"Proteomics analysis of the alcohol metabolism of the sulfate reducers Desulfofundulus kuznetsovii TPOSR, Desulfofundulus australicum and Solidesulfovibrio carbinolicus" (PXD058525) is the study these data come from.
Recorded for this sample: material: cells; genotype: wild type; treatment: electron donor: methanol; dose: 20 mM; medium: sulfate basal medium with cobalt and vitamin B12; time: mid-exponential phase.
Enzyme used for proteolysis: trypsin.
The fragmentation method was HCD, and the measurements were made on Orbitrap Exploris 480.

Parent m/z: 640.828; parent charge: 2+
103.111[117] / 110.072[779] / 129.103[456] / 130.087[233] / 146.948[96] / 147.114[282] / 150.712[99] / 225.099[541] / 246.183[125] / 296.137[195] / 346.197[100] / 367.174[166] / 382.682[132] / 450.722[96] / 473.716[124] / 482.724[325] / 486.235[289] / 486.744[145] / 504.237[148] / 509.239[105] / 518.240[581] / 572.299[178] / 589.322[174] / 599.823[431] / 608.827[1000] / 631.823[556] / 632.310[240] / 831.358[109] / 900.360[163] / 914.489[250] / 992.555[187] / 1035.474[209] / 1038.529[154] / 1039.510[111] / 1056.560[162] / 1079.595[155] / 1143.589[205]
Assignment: HSAAHIM[Oxidation]AEAVK
Posterior probability: 0.99
Could also be: nothing close
Mods: oxidation on M7; Calculated monoisotopic mass: 1279.6343 Da; Intensity explained: 78%; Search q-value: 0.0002; Source protein: Threonine--tRNA ligase (thrS, A0A4P6HMY1); Stretches of unproven order: I6-M7, A8-E9
Ions assigned:
ion	m/z
precursor-CH4SO^2	608.827
imm. H	110.072
b10^2	518.240
precursor-H2O^2	631.823
b2	225.099
y1-H2O	129.103
b9^2	482.724
y1	147.114
y8	914.489
precursor-NH3^2	632.310
y1-NH3	130.087
b10	1035.474
y11	1143.589
b3	296.137
y10-CH4SO	992.555
y11^2	572.299
b4	367.174
y10	1056.560
y11-CH4SO	1079.595
b5	504.237
b7^2	382.682
y2	246.183
b9-H2O^2	473.716
b10-H2O^2	509.239